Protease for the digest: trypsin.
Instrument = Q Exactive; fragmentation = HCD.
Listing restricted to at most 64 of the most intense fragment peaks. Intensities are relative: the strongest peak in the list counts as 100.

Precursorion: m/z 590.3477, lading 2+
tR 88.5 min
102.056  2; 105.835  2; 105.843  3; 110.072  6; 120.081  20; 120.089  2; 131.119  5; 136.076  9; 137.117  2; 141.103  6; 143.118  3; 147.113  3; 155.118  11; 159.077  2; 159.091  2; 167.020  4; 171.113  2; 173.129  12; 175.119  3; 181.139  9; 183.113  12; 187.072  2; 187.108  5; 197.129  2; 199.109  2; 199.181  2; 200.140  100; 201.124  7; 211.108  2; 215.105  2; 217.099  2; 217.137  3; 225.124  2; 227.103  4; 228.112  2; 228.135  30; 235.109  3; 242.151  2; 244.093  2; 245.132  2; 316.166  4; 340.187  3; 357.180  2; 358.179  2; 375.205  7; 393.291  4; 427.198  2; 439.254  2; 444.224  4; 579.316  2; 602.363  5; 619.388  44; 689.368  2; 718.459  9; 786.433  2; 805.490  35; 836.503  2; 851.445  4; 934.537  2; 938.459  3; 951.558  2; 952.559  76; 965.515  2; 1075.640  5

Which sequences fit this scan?
NIFSVPEIVR(+6)
Confidence: 99%

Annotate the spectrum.
102.056 -> E immonium, 120.081 -> F immonium, 181.139 -> y1, 187.108 -> internal SV, 197.129 -> internal VP, 199.109 -> internal PE-CO, 200.140 -> a2, 211.108 -> b2-NH3, 217.099 -> internal FS-H2O, 227.103 -> internal PE, 228.135 -> b2, 235.109 -> internal FS, 340.187 -> internal PEI, 358.179 -> b3-NH3, 375.205 -> b3, 393.291 -> y3, 439.254 -> internal VPEI, 444.224 -> b4-H2O, 602.363 -> y5-NH3, 619.388 -> y5, 718.459 -> y6, 805.490 -> y7, 952.559 -> y8

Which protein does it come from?
Exocyst complex component 3 (EXOC3, O60645), residues 118 to 127.